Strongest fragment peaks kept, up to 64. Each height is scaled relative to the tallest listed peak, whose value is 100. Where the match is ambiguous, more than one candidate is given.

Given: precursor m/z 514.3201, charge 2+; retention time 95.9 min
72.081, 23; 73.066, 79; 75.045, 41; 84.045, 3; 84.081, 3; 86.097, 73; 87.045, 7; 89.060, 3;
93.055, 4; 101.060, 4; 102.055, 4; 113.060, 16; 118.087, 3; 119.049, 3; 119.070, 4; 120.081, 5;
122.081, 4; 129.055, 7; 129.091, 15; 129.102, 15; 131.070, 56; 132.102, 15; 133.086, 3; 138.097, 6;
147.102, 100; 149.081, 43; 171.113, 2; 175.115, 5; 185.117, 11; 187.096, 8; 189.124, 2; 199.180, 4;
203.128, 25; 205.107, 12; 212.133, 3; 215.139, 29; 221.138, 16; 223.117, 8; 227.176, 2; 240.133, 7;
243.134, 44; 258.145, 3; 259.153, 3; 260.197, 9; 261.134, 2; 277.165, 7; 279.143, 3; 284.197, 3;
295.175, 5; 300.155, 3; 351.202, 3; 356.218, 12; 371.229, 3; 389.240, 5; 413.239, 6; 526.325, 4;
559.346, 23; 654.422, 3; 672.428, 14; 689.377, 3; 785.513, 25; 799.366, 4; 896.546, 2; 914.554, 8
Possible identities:
  LELLGLEKL [75%]
  LEILGLEKI [15%]
Observed mass: 1026.626 Da
Annotation for the leading candidate: y(1) 132.102 | y(2) 260.197 | y(3) 389.240 | y(5) 559.346 | y(6) 672.428 | y(7) 785.513 | y(8) 914.554 | b(2) 243.134 | b(3) 356.218 | b(5) 526.325 | b(8) 896.546 | y(3)-H2O 371.229 | y(6)-H2O 654.422 | a(2) 215.139 | internal-LLG 284.197 | internal-GLE 300.155 | internal-ELLG 413.239 | immonium E-H2O 84.045 | immonium K-NH3 84.081 | immonium L/I 86.097 | immonium E 102.055

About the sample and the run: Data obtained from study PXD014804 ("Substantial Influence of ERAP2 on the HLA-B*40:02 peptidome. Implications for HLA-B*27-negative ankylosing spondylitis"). The biological source of the sample is Homo sapiens. Sample conditions: strain: HMy2.C1R transfected with HLA-B*40:02; material: B lymphoblastoid cells; extract: HLA class I-bound peptides (W6/32 immunoaffinity, acid elution). Measurement was carried out with no protease digestion. Setup: Q Exactive, HCD.